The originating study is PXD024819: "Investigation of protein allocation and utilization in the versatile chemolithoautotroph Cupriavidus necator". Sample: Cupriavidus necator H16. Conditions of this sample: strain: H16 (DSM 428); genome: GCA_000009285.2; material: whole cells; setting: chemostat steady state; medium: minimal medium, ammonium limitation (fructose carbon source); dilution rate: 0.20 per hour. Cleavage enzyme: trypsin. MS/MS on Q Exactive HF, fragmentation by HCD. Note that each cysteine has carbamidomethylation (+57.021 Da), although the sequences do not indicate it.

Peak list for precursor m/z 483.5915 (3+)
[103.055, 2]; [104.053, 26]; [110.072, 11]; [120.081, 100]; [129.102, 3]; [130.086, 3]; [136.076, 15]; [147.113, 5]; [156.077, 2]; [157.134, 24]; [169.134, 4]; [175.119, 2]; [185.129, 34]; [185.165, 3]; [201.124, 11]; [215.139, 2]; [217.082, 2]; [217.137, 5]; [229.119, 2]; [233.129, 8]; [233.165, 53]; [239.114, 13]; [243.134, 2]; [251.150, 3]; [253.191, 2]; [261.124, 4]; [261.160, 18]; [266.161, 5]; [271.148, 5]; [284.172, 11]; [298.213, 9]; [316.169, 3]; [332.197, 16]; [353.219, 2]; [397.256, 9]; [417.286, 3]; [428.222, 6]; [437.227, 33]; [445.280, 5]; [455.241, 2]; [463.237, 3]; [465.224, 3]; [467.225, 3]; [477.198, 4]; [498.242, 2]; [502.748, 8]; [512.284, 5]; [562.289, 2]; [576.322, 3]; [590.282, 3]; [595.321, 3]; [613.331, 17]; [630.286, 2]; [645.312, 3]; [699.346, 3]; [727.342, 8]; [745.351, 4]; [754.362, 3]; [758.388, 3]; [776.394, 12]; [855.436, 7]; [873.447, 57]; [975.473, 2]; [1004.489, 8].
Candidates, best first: {"FLALMPYTDLHK": 0.99}
Error: -0.5 ppm
Explained intensity: 89%
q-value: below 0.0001
Source protein: Small ribosomal subunit protein bS18 (rpsR, Q0K9E7)
Protein positions: 80-91
Protein's organism: Cupriavidus necator
Measured neutral mass: 1447.753 Da
Order not shown by the fragments: F1-L2
Annotated peaks:
120.081,imm(F)
873.447,y7
233.165,a2
185.129,int. LA
437.227,y7++
104.053,imm(M)
157.134,int. LA-CO
261.160,b2
613.331,y5
332.197,b3
136.076,imm(Y)
776.394,y6
284.172,y2
110.072,imm(H)
201.124,int. DL-CO
397.256,y3
298.213,int. LAL
233.129,int. PY-CO
1004.489,y8
727.342,int. PYTDLH
502.748,y8++
855.436,y7-H2O
428.222,y7-H2O++
512.284,y4
266.161,y2-H2O
147.113,y1
445.280,b4
477.198,int. PYTD
261.124,int. PY
590.282,int. PYTDL
129.102,y1-H2O
316.169,int. ALM
417.286,a4
595.321,y5-H2O
251.150,int. LH
130.086,y1-NH3
467.225,int. TDLH
576.322,b5
758.388,y6-H2O
229.119,int. DL
217.082,int. TD